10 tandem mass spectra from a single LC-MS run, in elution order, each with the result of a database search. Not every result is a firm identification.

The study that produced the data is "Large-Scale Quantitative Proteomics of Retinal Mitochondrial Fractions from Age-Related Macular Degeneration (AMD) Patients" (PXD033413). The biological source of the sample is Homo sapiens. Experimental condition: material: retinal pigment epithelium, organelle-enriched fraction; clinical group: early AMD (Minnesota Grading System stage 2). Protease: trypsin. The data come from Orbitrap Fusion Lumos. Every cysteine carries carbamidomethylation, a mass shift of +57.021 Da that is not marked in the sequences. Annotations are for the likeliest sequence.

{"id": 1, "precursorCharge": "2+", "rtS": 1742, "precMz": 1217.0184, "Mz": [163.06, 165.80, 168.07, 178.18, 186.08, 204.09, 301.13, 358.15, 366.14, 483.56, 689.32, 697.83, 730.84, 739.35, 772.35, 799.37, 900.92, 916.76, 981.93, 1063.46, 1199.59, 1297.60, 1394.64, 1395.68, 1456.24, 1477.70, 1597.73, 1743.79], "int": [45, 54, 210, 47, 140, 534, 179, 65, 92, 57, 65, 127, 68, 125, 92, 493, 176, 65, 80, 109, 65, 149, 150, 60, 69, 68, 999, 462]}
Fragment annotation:
- b_2+, 301.13
- b_3+, 358.15
- HexNAc-2H2O oxonium, 168.07
- HexNAc-H2O oxonium, 186.08
- HexNAc oxonium, 204.09
- HexHexNAc oxonium, 366.14
- Y0++, 697.83
- Y1++, 799.37
- Y2++, 900.92
- Y3++, 981.93
- Y0+, 1394.64
- Y1+, 1597.73
- Y1+Fuc+, 1743.79
Proposed peptide: YHGFLN[+1038.3751]TSYHR
ID confidence: highly likely, 90%
Other contenders: -
Elemental formula: C104H153N21O46; Share of listed intensity explained: 77%; Bonds covered: 2 of 10; Organism: Homo sapiens

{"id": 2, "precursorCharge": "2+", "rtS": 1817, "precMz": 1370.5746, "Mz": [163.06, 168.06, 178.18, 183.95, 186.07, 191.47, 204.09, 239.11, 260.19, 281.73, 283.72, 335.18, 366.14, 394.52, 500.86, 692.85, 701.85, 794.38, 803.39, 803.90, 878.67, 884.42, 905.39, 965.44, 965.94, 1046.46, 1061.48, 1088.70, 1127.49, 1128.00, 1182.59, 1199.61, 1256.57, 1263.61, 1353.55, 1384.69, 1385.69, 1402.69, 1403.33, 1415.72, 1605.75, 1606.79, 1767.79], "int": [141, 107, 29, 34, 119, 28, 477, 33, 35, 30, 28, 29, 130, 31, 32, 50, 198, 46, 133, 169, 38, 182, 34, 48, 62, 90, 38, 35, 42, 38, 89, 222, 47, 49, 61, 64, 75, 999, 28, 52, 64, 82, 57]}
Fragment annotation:
- y_2+, 260.19
- b_2+, 239.11
- HexNAc-2H2O oxonium, 168.06
- HexNAc-H2O oxonium, 186.07
- HexNAc oxonium, 204.09
- HexHexNAc oxonium, 366.14
- Y1++, 701.85
- Y2++, 803.39
- Y3++, 884.42
- Y4++, 965.44
- Y5++, 1046.46
- Y0+, 1199.61
- Y1+, 1402.69
- Y2+, 1605.75
- Y2++ iso1, 803.90
- Y4++ iso1, 965.94
Proposed peptide: HTNMN[+1540.5285]LTQLK
ID confidence: highly likely, 90%
Other contenders: -
Elemental formula: C108H182N18O61S; Share of listed intensity explained: 70%; Bonds covered: 2 of 9; Organism: Homo sapiens

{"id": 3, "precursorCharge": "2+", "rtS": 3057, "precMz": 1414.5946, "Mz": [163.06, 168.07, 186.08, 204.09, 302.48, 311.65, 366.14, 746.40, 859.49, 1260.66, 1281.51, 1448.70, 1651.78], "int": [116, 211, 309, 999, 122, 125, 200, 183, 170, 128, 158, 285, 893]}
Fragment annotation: none
Proposed peptide: none found

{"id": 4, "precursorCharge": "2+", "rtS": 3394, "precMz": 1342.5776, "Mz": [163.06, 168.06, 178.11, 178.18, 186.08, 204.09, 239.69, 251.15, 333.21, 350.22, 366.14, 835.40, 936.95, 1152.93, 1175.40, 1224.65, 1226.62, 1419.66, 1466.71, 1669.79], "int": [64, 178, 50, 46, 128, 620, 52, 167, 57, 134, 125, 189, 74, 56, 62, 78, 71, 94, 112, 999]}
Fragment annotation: none
Proposed peptide: unidentified

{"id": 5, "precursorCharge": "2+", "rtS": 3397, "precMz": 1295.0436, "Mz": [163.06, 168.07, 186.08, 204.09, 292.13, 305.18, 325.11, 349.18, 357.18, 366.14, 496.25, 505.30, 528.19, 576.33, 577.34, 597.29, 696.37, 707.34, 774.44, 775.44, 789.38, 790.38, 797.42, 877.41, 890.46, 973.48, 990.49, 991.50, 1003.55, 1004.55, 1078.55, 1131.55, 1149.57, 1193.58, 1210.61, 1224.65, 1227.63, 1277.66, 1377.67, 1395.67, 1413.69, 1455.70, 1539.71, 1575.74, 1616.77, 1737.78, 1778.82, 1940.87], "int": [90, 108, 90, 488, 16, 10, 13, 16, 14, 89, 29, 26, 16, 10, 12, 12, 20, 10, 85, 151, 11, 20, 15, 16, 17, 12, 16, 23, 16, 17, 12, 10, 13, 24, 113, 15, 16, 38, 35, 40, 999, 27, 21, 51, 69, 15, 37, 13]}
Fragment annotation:
- y_3+, 349.18
- b_7+, 707.34
- HexNAc-2H2O oxonium, 168.07
- HexNAc-H2O oxonium, 186.08
- HexNAc oxonium, 204.09
- HexHexNAc oxonium, 366.14
- Hex2HexNAc oxonium, 528.19
- Y2+, 1575.74
- Y3+, 1737.78
Proposed peptide: QLHSSPGN[+1419.5022]SSR
ID confidence: highly likely, 90%
Other contenders: -
Elemental formula: C100H165N21O58; Share of listed intensity explained: 29%; Bonds covered: 2 of 10; Organism: Homo sapiens

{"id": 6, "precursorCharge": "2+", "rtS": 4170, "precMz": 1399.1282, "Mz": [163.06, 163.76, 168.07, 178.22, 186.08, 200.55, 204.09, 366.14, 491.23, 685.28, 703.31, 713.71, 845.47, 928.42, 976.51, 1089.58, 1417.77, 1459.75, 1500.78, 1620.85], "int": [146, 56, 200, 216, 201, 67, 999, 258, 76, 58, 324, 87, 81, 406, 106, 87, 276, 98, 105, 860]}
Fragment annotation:
- y_8+, 845.47
- y_9+, 976.51
- y_10+, 1089.58
- HexNAc-2H2O oxonium, 168.07
- HexNAc-H2O oxonium, 186.08
- HexNAc oxonium, 204.09
- HexHexNAc oxonium, 366.14
- Y0+, 1417.77
- Y1+, 1620.85
Proposed peptide: N[+1378.4757]LTLMATTSQLPK via the M+1 peak
ID confidence: highly likely, 90%
Other contenders: -
Elemental formula: C113H194N18O60S; Share of listed intensity explained: 65%; Bonds covered: 3 of 12; Organism: Homo sapiens

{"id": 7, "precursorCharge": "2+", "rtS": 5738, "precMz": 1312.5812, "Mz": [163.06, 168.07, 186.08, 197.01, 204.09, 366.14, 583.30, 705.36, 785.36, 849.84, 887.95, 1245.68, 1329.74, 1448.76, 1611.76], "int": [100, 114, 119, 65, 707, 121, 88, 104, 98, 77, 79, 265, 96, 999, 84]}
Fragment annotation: none
Proposed peptide: no confident match

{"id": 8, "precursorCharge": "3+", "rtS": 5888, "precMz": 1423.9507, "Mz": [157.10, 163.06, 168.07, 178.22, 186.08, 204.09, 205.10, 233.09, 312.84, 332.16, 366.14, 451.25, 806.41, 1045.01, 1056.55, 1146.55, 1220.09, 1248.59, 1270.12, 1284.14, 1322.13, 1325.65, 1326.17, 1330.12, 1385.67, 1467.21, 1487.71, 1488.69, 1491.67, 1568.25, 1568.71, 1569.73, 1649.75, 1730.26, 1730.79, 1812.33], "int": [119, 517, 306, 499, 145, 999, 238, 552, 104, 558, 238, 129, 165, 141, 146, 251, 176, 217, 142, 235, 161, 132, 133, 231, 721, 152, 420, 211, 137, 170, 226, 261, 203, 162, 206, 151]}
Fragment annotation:
- y_9+, 1056.55
- y_18++, 1045.01
- b_2+, 233.09
- b_3+, 332.16
- b_7+, 806.41
- b_11+, 1325.65
- y_8-H2O++, 451.25
- a_2+, 205.10
- HexNAc-2H2O oxonium, 168.07
- HexNAc-H2O oxonium, 186.08
- HexNAc oxonium, 204.09
- HexHexNAc oxonium, 366.14
- Y0++, 1284.14
- Y1++, 1385.67
- Y3++, 1568.25
- Y5++, 1730.26
Proposed peptide: TMVFPVMYLN[+1702.5813]ESVHIDKETASR
ID confidence: highly likely, 90%
Other contenders: -
Elemental formula: C177H285N31O85S2; Share of listed intensity explained: 53%; Bonds covered: 6 of 21; Organism: Homo sapiens

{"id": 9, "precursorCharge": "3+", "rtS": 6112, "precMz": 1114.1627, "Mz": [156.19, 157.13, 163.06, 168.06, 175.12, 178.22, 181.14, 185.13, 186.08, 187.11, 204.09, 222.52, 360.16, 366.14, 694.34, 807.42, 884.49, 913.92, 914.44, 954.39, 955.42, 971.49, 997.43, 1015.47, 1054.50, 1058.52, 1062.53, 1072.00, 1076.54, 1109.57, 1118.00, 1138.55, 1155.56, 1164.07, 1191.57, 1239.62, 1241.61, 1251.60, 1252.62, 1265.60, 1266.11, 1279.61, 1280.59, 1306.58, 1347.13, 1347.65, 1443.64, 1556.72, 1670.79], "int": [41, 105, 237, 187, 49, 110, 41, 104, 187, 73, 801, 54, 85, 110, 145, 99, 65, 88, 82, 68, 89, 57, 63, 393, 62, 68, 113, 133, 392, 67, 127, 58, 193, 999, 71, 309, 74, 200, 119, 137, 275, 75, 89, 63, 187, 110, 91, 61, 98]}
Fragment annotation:
- y_1+, 175.12
- y_15++, 913.92
- b_2+, 185.13
- b_8+, 884.49
- b_11+, 1251.60
- a_2+, 157.13
- HexNAc-2H2O oxonium, 168.06
- HexNAc-H2O oxonium, 186.08
- HexNAc oxonium, 204.09
- HexHexNAc oxonium, 366.14
- Y0++, 1062.53
- Y1++, 1164.07
- Y2++, 1265.60
- internal-PFD, 360.16
- Y2++ iso1, 1266.11
Proposed peptide: ALLPFDNLHDDPCLLTN[+1216.4229]R
ID confidence: highly likely, 90%
Other contenders: -
Elemental formula: C139H222N28O64S; Share of listed intensity explained: 47%; Bonds covered: 5 of 17

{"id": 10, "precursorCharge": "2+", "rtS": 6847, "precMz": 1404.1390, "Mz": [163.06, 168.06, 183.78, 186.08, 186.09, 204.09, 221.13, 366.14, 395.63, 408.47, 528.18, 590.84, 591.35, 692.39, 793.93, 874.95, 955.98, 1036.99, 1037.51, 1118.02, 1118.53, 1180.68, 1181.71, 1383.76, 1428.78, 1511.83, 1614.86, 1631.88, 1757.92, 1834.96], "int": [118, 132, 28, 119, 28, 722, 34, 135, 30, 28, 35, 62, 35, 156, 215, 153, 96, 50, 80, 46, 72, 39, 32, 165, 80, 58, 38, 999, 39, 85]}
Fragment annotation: none
Proposed peptide: unknown